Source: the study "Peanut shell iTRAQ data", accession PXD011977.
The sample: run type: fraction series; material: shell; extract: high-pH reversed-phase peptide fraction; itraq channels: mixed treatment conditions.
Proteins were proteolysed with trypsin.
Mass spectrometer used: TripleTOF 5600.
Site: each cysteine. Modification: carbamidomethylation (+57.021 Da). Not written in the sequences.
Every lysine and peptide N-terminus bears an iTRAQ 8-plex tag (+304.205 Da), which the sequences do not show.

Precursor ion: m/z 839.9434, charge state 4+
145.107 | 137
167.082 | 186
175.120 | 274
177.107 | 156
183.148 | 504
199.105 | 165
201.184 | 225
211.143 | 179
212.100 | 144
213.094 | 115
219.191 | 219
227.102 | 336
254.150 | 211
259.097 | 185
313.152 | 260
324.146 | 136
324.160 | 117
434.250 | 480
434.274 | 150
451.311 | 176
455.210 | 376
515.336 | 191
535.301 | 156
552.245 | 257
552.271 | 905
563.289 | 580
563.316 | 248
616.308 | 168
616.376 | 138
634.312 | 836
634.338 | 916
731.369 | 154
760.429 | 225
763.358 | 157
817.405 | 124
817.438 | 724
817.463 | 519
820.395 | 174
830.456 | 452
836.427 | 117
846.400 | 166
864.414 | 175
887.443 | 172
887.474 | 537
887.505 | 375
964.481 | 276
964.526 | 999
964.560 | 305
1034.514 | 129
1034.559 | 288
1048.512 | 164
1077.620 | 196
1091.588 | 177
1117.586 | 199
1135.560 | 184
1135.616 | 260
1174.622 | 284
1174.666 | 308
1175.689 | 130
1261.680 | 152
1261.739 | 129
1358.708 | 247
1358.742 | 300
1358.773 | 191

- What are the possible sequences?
  EEAPVGFTPPELDPNTPSPIFGGSTGGLLR - almost certain

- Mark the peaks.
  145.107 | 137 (?)
167.082 | 186 (?)
175.120 | 274 (y1)
177.107 | 156 (?)
183.148 | 504 (?)
199.105 | 165 (?)
201.184 | 225 (?)
211.143 | 179 (?)
212.100 | 144 (?)
213.094 | 115 (?)
219.191 | 219 (?)
227.102 | 336 (?)
254.150 | 211 (internal PVG)
259.097 | 185 (?)
313.152 | 260 (internal PNT)
324.146 | 136 (?)
324.160 | 117 (?)
434.250 | 480 (b1)
434.274 | 150 (?)
451.311 | 176 (?)
455.210 | 376 (?)
515.336 | 191 (y5)
535.301 | 156 (a2)
552.245 | 257 (?)
552.271 | 905 (internal PPELD)
563.289 | 580 (b2)
563.316 | 248 (?)
616.308 | 168 (?)
616.376 | 138 (y6)
634.312 | 836 (?)
634.338 | 916 (b3)
731.369 | 154 (?)
760.429 | 225 (y8)
763.358 | 157 (?)
817.405 | 124 (?)
817.438 | 724 (?)
817.463 | 519 (y9)
820.395 | 174 (?)
830.456 | 452 (b5)
836.427 | 117 (?)
846.400 | 166 (?)
864.414 | 175 (?)
887.443 | 172 (?)
887.474 | 537 (b6)
887.505 | 375 (?)
964.481 | 276 (?)
964.526 | 999 (y10)
964.560 | 305 (?)
1034.514 | 129 (?)
1034.559 | 288 (b7)
1048.512 | 164 (?)
1077.620 | 196 (y11)
1091.588 | 177 (?)
1117.586 | 199 (b8-H2O)
1135.560 | 184 (?)
1135.616 | 260 (b8)
1174.622 | 284 (?)
1174.666 | 308 (y12)
1175.689 | 130 (?)
1261.680 | 152 (y13)
1261.739 | 129 (?)
1358.708 | 247 (?)
1358.742 | 300 (y14)
1358.773 | 191 (?)

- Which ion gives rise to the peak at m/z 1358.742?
  At m/z 1358.742 the ion is y14, which denotes the last 14 residues (PSPIFGGSTGGLLR), charge 1+.